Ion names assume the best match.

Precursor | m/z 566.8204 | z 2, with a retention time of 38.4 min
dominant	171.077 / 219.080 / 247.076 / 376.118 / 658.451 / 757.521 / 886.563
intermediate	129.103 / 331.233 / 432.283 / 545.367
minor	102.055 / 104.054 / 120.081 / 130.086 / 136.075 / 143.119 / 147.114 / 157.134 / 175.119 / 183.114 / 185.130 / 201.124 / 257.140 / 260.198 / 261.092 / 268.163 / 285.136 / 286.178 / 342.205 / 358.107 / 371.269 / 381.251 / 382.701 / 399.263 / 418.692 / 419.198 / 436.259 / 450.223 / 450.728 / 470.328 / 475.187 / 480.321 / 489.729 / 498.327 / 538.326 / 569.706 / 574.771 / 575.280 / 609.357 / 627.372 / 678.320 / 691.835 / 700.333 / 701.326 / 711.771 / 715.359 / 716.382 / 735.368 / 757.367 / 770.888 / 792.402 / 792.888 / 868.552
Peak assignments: 147.114 [y1], 260.198 [y2], 331.233 [y3], 432.283 [y4], 545.367 [y5], 658.451 [y6], 757.521 [y7], 886.563 [y8], 247.076 [b2], 376.118 [b3], 475.187 [b4], 129.103 [y1-H2O], 130.086 [y1-NH3], 868.552 [y8-H2O], 358.107 [b3-H2O], 219.080 [a2], 157.134 [int(AI-CO)], 185.130 [int(AI)], 261.092 [int(ME)], 286.178 [int(LTA)], 342.205 [int(EVL)], 399.263 [int(LLTA)], 102.055 [Imm-E], 104.054 [Imm-M]
Likeliest peptide: DMEVLLTAIK
P(correct): 0.99
Formula: C50H89N11O16S
Error: +4.7 ppm
Bonds covered: 8 of 9
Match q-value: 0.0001
Source protein: ATP/GTP-binding site motif A (P-loop):HypB/UreG, nucleotide-binding:Hydrogenase accessory protein HypB (MMP1520, Q6LX33)
Measured neutral mass: 1131.626 Da

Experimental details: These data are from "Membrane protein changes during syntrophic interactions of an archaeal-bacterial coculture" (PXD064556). Species in the dataset: Nitratidesulfovibrio vulgaris str. Hildenborough and Methanococcus maripaludis S2. Sample details: treatment: monoculture; material: whole cells; medium: CCMA medium, anaerobic, 37 °C; time: stationary phase. Enzymatic digestion was performed using trypsin. The peptide ions were fragmented by HCD; the mass spectrometer was Orbitrap Exploris 480.